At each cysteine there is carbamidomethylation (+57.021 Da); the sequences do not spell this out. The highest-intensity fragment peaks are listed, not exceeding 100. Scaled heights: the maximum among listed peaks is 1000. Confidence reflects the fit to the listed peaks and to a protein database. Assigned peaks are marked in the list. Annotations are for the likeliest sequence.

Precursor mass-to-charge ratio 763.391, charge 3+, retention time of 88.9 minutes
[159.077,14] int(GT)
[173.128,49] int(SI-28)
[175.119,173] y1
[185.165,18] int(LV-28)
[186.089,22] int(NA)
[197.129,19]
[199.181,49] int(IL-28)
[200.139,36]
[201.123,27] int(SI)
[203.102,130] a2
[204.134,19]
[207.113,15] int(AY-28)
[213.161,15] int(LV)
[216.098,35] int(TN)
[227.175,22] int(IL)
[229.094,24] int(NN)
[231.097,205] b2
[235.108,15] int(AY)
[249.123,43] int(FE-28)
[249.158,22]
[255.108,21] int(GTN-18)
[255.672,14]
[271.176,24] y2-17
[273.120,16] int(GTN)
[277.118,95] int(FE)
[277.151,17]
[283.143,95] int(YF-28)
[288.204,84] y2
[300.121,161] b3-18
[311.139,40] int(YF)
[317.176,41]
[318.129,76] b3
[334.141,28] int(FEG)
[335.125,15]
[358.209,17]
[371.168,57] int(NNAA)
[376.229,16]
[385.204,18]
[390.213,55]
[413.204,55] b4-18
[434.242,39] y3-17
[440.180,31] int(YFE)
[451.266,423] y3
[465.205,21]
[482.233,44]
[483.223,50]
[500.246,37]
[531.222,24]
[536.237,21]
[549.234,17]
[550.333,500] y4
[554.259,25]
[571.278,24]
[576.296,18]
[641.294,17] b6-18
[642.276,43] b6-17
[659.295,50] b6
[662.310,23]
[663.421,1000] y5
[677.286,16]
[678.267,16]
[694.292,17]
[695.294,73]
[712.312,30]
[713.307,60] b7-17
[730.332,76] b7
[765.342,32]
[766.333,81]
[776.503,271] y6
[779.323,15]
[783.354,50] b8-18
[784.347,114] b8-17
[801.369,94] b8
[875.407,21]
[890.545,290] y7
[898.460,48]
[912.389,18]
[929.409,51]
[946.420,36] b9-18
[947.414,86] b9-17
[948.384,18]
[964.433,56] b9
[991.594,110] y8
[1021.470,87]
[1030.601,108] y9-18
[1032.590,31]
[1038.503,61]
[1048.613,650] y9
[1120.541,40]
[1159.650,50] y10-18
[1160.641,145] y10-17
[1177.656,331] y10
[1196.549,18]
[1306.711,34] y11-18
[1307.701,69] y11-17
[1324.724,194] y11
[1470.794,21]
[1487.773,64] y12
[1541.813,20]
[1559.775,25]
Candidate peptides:
* TESINNAAYFEGTNILVYIR - confident
Cleavages seen: 16 of 19; Neutral mass: 2287.151 Da; Order not fixed by the main ion series: T1-E2, I4-N6

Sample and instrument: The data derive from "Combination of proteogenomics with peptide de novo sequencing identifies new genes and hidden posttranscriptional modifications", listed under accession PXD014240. The sample originates from Sordaria macrospora. Experimental condition: strain: R19027 (wild type); genotype: wild type; genome: PRJNA391581; material: mycelium; time: 7 days; medium: BMM liquid medium; method: trypsin digestion, pH 8. Digest: trypsin.